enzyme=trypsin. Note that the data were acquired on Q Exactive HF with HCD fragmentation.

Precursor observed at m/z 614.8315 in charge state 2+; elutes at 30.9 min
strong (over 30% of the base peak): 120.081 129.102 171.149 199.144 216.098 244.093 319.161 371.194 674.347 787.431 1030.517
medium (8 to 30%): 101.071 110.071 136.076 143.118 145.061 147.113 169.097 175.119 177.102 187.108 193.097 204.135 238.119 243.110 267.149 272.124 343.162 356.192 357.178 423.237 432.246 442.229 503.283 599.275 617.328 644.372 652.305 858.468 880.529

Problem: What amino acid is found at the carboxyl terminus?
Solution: K (lysine).

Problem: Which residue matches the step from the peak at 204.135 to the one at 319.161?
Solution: Gap 115.026: aspartate (D), residue mass 115.027.

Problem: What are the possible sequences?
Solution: VVD(+57.02)ALGNAIDGK (90%)

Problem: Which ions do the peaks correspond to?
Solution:
129.102,y1-18
147.113,y1
171.149,a2
187.108,y2-17
199.144,b2
204.135,y2
216.098,int(D(+57.02)A-28)
243.110,int(GNA)
244.093,int(D(+57.02)A)
272.124,int(VD(+57.02))
319.161,y3
343.162,int(VD(+57.02)A)
356.192,int(ALGN)
357.178,int(D(+57.02)AL)
371.194,b3
432.246,y4
442.229,b4
503.283,y5
617.328,y6
674.347,y7
787.431,y8
858.468,y9
1030.517,y10

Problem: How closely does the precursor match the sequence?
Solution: Since the calculated m/z is 614.8302, the error works out to +2.1 ppm.

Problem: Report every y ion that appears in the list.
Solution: y1, y2, y3, y4, y5, y6, y7, y8, y9 and y10.

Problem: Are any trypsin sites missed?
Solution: None were missed.